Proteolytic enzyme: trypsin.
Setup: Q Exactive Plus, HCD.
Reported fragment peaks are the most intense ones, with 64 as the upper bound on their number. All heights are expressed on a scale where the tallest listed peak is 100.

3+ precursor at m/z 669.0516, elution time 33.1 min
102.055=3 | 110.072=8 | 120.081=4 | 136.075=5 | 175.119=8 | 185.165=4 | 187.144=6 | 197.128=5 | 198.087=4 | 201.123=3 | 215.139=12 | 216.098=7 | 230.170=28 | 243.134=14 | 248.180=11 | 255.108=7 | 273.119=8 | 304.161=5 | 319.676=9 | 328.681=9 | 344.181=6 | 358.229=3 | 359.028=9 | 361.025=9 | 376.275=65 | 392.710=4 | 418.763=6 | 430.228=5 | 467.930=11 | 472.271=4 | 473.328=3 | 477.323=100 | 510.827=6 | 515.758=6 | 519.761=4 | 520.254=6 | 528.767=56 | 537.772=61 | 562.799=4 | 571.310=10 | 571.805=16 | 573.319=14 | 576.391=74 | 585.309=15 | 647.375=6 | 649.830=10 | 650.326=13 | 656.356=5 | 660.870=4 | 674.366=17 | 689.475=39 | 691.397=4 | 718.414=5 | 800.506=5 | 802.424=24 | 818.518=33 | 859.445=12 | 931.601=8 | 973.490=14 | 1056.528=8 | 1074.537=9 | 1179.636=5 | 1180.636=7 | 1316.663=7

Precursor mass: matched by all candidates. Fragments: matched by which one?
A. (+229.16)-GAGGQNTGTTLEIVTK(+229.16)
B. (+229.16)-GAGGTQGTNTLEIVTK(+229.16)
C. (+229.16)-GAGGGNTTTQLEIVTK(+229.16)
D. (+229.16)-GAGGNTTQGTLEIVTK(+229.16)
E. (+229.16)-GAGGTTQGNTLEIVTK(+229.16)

Best fit: E
Totals of matched b and y ions: 11 for A, 13 for B, 10 for C, 11 for D and 15 for E.

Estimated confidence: 99%
Assignments:
- 102.055: imm(E)
- 187.144: internal TL-CO
- 197.128: internal TL-H2O
- 198.087: internal NT-H2O
- 201.123: internal VT
- 215.139: internal TL
- 216.098: internal NT
- 230.170: whole tag
- 243.134: internal LE
- 255.108: internal GNT-H2O
- 273.119: internal GNT
- 344.181: internal TLE
- 358.229: b2
- 376.275: y1
- 472.271: b4
- 477.323: y2
- 573.319: b5
- 576.391: y3
- 656.356: b6-H2O
- 674.366: b6
- 689.475: y4
- 800.506: y5-H2O
- 802.424: b7
- 818.518: y5
- 859.445: b8
- 931.601: y6
- 973.490: b9
- 1056.528: b10-H2O
- 1074.537: b10
- 1316.663: b12